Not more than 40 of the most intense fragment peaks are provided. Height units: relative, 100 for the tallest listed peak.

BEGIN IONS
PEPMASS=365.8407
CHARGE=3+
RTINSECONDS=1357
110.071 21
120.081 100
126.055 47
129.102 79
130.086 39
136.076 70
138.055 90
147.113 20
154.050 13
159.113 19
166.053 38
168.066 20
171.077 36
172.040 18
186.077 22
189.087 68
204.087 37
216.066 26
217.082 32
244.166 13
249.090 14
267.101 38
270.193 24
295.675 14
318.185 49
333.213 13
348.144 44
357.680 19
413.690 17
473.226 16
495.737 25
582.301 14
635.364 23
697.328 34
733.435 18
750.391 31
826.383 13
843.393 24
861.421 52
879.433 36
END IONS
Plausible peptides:
- SEEDARKNF: 90%
Mods: none; Elemental formula: C45H70N14O18; Monoisotopic mass: 1094.4993 Da; Error: +0.9 ppm; Cleavages seen: 3 of 8; Protein's organism: Homo sapiens; Order taken from the database: S1-E2, A5-F9
Annotated peaks:
- 120.081: immonium F
- 189.087: a2
- 217.082: b2
- 318.185: y5^2
- 495.737: y8-18^2
- 635.364: y5
- 750.391: y6
- 861.421: y7-18
- 879.433: y7

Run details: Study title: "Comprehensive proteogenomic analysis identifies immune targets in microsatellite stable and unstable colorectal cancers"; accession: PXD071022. The biological material was derived from Homo sapiens. Conditions of this sample: material: primary tumor tissue (sigmoid colon); clinical group: colon adenocarcinoma; extract: HLA class I peptides (W6/32 immunoprecipitation). Prep note: protease digestion skipped. Acquired on Orbitrap Ascend.